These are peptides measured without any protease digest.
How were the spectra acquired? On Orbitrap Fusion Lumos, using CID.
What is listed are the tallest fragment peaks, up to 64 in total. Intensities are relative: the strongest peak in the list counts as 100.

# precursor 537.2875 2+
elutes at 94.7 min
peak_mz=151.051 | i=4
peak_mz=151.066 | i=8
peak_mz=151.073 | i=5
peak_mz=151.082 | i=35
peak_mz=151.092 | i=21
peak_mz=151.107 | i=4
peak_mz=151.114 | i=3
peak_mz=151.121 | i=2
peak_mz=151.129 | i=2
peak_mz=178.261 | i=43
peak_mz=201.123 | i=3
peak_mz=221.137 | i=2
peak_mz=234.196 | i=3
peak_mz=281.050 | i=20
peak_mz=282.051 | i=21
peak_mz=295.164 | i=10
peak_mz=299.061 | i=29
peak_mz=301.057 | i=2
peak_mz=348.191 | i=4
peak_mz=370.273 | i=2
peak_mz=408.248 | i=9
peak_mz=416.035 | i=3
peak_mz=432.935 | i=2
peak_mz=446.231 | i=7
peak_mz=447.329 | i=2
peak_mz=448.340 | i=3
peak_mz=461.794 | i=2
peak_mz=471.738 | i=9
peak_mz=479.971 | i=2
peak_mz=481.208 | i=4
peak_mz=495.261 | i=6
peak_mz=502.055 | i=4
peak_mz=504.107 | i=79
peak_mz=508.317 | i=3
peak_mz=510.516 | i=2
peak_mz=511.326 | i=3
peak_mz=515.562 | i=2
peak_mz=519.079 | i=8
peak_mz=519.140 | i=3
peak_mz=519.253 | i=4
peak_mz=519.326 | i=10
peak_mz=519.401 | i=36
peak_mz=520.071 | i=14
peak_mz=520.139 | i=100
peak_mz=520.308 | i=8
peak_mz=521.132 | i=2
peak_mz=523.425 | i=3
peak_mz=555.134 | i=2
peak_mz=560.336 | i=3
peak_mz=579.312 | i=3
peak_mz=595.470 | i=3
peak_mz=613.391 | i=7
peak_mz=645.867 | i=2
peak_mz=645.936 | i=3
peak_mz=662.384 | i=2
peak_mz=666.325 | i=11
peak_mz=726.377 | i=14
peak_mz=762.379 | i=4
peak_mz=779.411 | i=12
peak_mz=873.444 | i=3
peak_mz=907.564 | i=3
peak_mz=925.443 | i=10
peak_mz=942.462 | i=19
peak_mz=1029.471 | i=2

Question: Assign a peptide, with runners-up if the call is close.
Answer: SLFFGNLYI, very high

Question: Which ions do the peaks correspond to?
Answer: 201.123 (b2), 295.164 (y2), 348.191 (b3), 408.248 (y3), 495.261 (b4), 579.312 (y5), 666.325 (b6), 726.377 (y6), 762.379 (b7-NH3), 779.411 (b7), 873.444 (y7), 925.443 (b8-NH3), 942.462 (b8)

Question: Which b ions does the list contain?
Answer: b2, b3, b4, b6, b7 and b8.

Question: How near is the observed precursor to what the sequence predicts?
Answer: m/z calculated: 537.2869. Resulting error: +1.0 ppm.

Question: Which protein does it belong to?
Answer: UNC93-like protein MFSD11 (MFSD11, O43934), residues 146 to 154.